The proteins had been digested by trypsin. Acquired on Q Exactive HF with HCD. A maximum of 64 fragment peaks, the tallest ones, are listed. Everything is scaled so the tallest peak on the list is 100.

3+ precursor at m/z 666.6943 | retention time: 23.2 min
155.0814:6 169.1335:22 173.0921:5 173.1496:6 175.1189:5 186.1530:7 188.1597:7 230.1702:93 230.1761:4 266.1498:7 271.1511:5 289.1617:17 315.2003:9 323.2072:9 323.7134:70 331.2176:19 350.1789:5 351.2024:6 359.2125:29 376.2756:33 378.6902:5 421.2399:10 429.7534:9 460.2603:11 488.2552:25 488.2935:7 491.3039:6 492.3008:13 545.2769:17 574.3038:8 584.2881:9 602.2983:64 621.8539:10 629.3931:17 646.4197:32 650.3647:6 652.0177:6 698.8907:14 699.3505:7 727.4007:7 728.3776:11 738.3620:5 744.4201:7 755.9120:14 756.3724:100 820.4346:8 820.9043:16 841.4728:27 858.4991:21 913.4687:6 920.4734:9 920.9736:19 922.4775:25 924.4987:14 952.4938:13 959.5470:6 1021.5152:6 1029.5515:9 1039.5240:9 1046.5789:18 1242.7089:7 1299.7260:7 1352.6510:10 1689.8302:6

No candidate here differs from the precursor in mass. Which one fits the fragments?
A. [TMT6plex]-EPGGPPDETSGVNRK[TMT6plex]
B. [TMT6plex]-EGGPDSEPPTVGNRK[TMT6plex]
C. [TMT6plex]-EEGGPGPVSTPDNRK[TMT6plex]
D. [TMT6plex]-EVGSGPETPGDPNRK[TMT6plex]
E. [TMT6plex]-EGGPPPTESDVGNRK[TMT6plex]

Best fit: C

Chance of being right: 0.99
Ions assigned:
- y1, 376.2756
- y3, 646.4197
- y3(2+), 323.7134
- y5, 858.4991
- y5(2+), 429.7534
- y6, 959.5470
- y7, 1046.5789
- y9, 1242.7089
- y9(2+), 621.8539
- y10, 1299.7260
- y10(2+), 650.3647
- y11(2+), 698.8907
- y12(2+), 727.4007
- y13(2+), 755.9120
- y14(2+), 820.4346
- b1, 359.2125
- b2, 488.2552
- b3, 545.2769
- b4, 602.2983
- b5, 699.3505
- b6, 756.3724
- b8, 952.4938
- b9, 1039.5240
- b12, 1352.6510
- y3-NH3, 629.3931
- y3-NH3(2+), 315.2003
- y4-NH3, 744.4201
- y5-NH3, 841.4728
- y5-NH3(2+), 421.2399
- y7-NH3, 1029.5515
- b4-H2O, 584.2881
- b6-H2O, 738.3620
- b9-H2O, 1021.5152
- a1, 331.2176
- a2, 460.2603
- a4, 574.3038
- a6, 728.3776
- a8, 924.4987
- int(GP), 155.0814
- int(NR), 271.1511
- int(PGPV), 351.2024
- intact tag, 230.1702